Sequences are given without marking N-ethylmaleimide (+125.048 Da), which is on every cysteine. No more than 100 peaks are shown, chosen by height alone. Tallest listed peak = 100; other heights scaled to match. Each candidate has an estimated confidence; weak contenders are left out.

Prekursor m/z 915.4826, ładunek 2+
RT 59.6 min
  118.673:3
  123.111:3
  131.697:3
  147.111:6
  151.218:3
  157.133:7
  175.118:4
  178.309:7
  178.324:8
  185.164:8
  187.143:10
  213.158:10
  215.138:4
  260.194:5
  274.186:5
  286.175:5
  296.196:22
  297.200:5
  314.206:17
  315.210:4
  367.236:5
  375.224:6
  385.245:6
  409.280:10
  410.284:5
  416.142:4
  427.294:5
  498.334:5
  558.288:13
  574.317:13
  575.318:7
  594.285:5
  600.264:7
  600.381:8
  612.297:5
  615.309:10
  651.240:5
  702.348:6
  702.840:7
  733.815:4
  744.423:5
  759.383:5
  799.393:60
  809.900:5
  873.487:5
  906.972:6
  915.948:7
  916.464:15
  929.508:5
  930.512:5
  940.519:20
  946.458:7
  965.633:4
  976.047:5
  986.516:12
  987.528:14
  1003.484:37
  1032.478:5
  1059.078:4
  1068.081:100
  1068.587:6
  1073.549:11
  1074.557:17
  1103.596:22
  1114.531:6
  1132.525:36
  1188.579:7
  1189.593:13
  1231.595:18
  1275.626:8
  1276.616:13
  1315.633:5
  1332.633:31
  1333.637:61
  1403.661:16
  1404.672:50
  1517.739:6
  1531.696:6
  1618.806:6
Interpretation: VLTIAGSDSGGGAGIQADLK
Conf.: confident
Mods: none | Formula: C77H132N22O29 | Bond coverage: 14 of 19 | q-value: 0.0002 | Precursor neutral mass: 1828.951 Da
Peak identities:
147.11: y1
260.19: y2
375.22: y3
574.32: y5
744.42: y7
929.51: y10
986.52: y11
1073.55: y12
1188.58: y13
1275.63: y14
1332.63: y15
1403.66: y16
702.35: y16 2+
213.16: b2
314.21: b3
427.29: b4
498.33: b5
1315.63: y15-NH3
296.20: b3-H2O
409.28: b4-H2O
185.16: a2
906.97: precursor-NH3 2+
286.18: int(TIA)
297.20: b3-H2O M+1
315.21: b3 M+1
410.28: b4-H2O M+1
575.32: y5 M+1
930.51: y10 M+1
987.53: y11 M+1

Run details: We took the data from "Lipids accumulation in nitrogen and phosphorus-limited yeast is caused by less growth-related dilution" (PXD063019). Species in the dataset: Yarrowia lipolytica and Rhodotorula toruloides. For digestion, trypsin was used. Fragmentation = HCD.